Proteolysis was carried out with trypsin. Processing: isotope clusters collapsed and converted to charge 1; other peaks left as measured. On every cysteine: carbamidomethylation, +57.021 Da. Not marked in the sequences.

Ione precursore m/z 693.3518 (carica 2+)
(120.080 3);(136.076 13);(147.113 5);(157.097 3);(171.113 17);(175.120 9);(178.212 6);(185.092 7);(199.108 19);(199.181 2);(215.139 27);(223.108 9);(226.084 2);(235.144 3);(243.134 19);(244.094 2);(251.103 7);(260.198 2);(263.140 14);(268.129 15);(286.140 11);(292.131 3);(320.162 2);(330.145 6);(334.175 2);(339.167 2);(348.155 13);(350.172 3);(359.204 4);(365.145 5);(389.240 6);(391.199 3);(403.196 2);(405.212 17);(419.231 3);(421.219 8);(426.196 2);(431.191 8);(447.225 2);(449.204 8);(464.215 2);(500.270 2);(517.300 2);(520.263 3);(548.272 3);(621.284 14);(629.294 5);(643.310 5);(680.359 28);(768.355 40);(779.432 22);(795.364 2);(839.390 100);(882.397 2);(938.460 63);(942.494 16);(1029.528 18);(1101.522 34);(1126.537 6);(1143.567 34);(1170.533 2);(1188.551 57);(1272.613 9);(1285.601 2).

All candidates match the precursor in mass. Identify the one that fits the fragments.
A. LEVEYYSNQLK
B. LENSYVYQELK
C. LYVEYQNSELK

The peptide is LENSYVYQELK (B).

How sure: 99%
Interpreted peaks: 136.076 (immonium Y); 147.113 (y1); 215.139 (a2); 243.134 (b2); 260.198 (y2); 339.167 (b3-H2O); 350.172 (int(SYV)); 365.145 (int(NSY)); 389.240 (y3); 391.199 (int(VYQ)); 426.196 (b4-H2O); 464.215 (int(NSYV)); 500.270 (y4-NH3); 517.300 (y4); 680.359 (y5); 779.432 (y6); 942.494 (y7); 1029.528 (y8); 1126.537 (y9-NH3); 1143.567 (y9); 1272.613 (y10)